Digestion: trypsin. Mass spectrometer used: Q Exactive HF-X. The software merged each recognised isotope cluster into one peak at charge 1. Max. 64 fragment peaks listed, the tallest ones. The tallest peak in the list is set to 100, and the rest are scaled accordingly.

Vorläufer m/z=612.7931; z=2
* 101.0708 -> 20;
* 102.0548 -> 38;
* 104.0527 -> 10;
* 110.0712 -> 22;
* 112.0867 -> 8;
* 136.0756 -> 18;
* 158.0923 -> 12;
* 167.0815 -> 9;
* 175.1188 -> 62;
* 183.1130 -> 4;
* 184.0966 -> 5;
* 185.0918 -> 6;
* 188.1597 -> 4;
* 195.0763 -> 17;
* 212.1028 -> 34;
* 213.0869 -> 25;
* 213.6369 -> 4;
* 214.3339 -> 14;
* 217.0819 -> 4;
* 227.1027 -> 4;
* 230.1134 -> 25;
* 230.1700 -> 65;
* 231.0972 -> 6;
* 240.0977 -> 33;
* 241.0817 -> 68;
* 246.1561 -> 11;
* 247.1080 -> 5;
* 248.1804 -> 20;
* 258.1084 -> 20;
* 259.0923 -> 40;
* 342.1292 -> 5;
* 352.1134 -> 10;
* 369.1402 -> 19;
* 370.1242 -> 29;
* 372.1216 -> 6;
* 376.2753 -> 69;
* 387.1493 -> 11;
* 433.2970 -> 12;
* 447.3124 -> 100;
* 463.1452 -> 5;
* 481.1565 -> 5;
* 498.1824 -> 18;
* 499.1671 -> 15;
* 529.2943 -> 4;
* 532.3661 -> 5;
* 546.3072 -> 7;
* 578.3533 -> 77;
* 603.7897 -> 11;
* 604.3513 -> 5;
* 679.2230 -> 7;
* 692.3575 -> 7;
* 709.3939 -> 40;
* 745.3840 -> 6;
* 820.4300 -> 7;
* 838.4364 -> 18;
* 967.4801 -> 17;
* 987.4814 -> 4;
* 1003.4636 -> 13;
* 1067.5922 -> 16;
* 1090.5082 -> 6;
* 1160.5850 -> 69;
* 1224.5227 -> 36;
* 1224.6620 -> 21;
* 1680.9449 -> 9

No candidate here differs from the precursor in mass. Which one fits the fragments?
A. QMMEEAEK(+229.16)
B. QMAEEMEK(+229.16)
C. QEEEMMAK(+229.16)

C

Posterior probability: 0.99
Matched peaks: 101.0708 is a1, 102.0548 is imm(E), 104.0527 is imm(M), 230.1134 is a2, 230.1700 is intact tag, 231.0972 is int EE-28, 240.0977 is b2-18, 241.0817 is b2-17, 258.1084 is b2, 259.0923 is int EE, 369.1402 is b3-18, 370.1242 is b3-17, 376.2753 is y1, 387.1493 is b3, 447.3124 is y2, 498.1824 is b4-18, 499.1671 is b4-17, 578.3533 is y3, 603.7897 is precursor-18^2, 709.3939 is y4, 820.4300 is y5-18, 838.4364 is y5, 967.4801 is y6